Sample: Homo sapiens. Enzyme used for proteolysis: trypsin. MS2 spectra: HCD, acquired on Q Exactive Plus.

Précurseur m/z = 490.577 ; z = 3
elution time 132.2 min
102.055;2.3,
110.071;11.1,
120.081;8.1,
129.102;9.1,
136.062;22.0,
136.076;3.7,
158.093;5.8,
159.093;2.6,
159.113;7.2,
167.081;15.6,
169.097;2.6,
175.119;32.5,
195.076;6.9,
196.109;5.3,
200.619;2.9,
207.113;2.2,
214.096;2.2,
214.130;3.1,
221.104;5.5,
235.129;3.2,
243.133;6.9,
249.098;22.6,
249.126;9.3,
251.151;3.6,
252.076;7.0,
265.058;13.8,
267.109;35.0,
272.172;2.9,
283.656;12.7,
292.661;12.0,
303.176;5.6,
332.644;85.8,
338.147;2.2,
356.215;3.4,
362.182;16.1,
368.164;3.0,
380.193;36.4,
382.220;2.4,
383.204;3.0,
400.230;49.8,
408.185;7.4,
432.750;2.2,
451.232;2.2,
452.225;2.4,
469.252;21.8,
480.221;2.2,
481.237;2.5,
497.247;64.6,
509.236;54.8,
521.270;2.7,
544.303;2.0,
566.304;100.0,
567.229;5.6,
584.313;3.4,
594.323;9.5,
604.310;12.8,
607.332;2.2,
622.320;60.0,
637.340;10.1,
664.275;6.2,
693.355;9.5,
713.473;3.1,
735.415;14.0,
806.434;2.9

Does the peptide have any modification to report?
Affirmative: phosphorylation on S9.

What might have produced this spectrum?
EHIEIIAPS(+79.97)PQR (99%)

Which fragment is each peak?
[(566.304, "y5-H3PO4"), (332.644, "y5 2+"), (622.320, "b5"), (509.236, "b4"), (400.230, "y3"), (380.193, "b3"), (267.109, "b2"), (175.119, "y1"), (249.098, "b2-H2O"), (469.252, "y4-H3PO4"), (362.182, "b3-H2O"), (265.058, "internal PS(+79.97)"), (604.310, "b5-H2O"), (283.656, "y5-H3PO4 2+"), (110.071, "immonium H"), (637.340, "y6-H3PO4"), (594.323, "a5"), (243.133, "internal IE"), (664.275, "y5"), (158.093, "y1-NH3"), (567.229, "y4"), (303.176, "y2"), (251.151, "internal HI"), (235.129, "y4-H3PO4 2+"), (368.164, "y6 2+"), (383.204, "y3-NH3"), (200.619, "y3 2+"), (806.434, "b7"), (169.097, "internal AP"), (481.237, "a4"), (382.220, "y3-H2O"), (102.055, "a1")]

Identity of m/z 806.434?
m/z 806.434 is identified as b7, representing the first 7 residues (EHIEIIA), charge 1+.